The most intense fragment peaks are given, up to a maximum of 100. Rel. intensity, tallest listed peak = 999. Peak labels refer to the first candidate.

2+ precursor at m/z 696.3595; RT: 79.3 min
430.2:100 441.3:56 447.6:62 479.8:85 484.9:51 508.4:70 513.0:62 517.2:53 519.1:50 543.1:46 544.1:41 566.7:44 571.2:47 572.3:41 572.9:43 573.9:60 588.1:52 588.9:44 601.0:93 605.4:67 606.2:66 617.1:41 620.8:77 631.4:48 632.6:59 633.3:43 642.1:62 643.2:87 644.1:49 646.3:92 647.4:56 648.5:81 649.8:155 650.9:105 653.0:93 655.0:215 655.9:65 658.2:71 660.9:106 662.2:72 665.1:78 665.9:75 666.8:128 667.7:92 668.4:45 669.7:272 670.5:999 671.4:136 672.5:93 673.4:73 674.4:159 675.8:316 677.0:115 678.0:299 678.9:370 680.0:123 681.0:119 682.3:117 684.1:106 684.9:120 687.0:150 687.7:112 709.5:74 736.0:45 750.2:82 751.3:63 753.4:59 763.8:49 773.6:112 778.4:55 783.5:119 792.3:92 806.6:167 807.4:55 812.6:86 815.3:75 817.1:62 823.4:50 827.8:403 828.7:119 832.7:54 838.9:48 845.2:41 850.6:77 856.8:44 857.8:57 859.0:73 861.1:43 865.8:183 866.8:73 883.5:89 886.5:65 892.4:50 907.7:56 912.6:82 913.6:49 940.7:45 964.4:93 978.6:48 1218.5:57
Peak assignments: 430.2 [y4], 812.6 [y8], 883.5 [y9 +A], 940.7 [y10 +G], 750.2 [b8], 633.3 [b7-H2O]
Best match: GC(cam)M(ox)SGAAVVLAALR
Match confidence: 90%
Other possibilities: none found
Cleavages seen: 5 of 13 | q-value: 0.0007

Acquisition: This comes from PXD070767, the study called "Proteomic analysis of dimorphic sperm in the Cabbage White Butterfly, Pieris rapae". The material is from Pieris rapae rapae. Experimental condition: health: wild-caught adult male. Proteolysis was carried out with trypsin. Acquisition details: instrument Orbitrap Fusion Lumos, fragmentation CID. Fragments were measured at unit resolution, so match them within 0.5 m/z.